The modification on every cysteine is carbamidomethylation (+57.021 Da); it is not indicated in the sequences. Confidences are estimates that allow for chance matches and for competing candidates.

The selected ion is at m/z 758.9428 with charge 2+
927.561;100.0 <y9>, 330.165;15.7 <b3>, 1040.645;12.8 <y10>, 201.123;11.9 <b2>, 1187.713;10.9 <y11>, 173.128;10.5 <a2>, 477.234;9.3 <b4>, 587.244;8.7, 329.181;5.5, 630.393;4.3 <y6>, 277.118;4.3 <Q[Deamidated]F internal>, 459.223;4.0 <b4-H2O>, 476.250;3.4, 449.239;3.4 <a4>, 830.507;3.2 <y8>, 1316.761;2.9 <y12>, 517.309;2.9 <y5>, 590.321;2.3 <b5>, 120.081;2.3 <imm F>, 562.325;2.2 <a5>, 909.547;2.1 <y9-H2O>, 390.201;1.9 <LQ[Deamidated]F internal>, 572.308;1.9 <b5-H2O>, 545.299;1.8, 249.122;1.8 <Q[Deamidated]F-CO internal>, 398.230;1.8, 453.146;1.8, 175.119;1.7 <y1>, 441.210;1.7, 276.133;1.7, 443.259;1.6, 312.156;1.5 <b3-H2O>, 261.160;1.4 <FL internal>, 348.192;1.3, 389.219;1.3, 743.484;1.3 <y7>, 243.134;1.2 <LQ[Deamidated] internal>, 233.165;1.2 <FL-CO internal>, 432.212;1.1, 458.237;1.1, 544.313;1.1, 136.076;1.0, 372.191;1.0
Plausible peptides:
  SLQ[Deamidated]FLPSIISAALR | 99%
Mods: deamidation on Q3
Explained intensity: 86%
Neutral mass: 1515.871 Da
Residues the ladder does not order: S1-L2, S10-L13

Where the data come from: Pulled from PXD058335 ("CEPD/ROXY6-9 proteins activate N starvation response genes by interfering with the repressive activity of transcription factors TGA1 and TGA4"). Taxonomy: Arabidopsis thaliana. Sample conditions: strain: Col-0; material: root; treatment: biotin 150 µM, 1 h; extract: streptavidin pull-down of biotinylated proteins. Digestion enzyme: trypsin. Spectrometer: Q Exactive HF. These are deconvoluted peaks, so an ion of higher charge, the precursor included, can appear at its 1+ m/z.